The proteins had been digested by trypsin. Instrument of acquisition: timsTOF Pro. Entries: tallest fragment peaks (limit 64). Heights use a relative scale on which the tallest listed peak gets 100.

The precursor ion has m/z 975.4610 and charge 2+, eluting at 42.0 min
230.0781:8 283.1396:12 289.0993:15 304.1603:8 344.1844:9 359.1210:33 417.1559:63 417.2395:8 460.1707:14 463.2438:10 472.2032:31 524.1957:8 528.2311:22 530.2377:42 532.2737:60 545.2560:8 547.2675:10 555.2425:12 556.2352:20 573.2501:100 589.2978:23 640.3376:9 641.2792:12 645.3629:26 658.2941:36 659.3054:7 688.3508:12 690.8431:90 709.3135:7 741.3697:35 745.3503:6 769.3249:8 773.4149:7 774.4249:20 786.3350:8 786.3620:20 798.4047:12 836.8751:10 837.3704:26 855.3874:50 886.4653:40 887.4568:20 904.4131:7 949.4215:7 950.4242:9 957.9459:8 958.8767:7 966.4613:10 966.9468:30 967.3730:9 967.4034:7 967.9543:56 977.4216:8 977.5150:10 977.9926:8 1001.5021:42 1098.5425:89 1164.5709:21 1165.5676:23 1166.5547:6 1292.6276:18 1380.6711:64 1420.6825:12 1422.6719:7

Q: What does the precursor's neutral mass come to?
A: Taking the proton mass 1.00728 off the m/z and then multiplying by 2 gives 1948.907 Da.

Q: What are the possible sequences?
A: C[Carbamidomethyl]QQLQQYNNQIDLER, confident

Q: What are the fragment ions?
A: 289.0993 (b2); 304.1603 (y2); 417.1559 (b3); 417.2395 (y3); 530.2377 (b4); 532.2737 (y4); 641.2792 (b5-NH3); 645.3629 (y5); 658.2941 (b5); 769.3249 (b6-NH3); 773.4149 (y6); 786.3620 (b6); 887.4568 (y7); 949.4215 (b7); 966.4613 (prec-H2O^2); 966.9468 (prec-NH3^2); 1001.5021 (y8); 1164.5709 (y9); 1165.5676 (y9+i); 1292.6276 (y10); 1420.6825 (y11)

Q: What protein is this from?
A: Uncharacterized protein (IZO911_LOCUS5157, A0A813QLE1, Adineta steineri), residues 1018 to 1032; number of other genes with the same peptide: 7.

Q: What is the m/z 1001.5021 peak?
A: m/z 1001.5021: y8, the last 8 residues (NNQIDLER), charge 1+.